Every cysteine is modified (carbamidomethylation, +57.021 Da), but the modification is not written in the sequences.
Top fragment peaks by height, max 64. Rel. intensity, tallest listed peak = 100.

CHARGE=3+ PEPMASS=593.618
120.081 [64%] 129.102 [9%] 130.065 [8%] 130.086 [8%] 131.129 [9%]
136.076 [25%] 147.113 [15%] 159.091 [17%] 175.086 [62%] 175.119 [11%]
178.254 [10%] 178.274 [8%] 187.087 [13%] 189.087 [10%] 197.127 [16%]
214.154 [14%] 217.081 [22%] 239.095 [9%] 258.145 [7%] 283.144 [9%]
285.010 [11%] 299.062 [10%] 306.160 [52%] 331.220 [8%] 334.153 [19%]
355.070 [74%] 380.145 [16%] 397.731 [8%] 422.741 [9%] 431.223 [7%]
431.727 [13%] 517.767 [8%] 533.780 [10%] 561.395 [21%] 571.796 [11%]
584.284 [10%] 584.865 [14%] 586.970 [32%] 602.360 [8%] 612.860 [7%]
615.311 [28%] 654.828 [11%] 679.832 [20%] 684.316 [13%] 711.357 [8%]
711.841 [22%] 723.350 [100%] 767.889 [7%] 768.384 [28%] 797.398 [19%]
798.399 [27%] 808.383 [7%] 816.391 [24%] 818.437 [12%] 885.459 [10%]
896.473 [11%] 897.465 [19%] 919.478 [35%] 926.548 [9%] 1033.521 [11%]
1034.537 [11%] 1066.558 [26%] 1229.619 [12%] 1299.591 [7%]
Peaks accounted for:
mz,ion
147.113,y1 +K
602.360,y5
818.437,y7 +TD
919.478,y8 +T
1066.558,y9 +F
533.780,y9++
1229.619,y10 +Y
615.311,y10++
679.832,y11++ +E
723.350,y12++ +S
816.391,y13++ +W
334.153,b2 +FW
129.102,y1-H2O
130.086,y1-NH3
258.145,y2-H2O
306.160,a2
189.087,int. SE-CO
217.081,int. SE
380.145,int. SEY
120.081,imm(F)
136.076,imm(Y)
159.091,imm(W)
Sequence: FWSEYFTTDRGLEK (secure)
Modifications: none
Elemental formula: C83H115N19O25
Monoisotopic mass: 1777.8312 Da
Explained intensity: 46%
Cleavages seen: 9 of 13

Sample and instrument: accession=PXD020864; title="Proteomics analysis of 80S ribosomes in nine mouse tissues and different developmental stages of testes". Derived from Mus musculus. 80S monosomes isolated; proteins extracted in urea buffer, trypsin digested, desalted on tC18 Sep-Pak; nanoLC (Easy-nLC 1200, PepMap C18 trap and 25 cm analytical column) coupled to Orbitrap Fusion Lumos. The digestion used trypsin. Mass spectrometer: Orbitrap Fusion Lumos. Fragmentation method: HCD.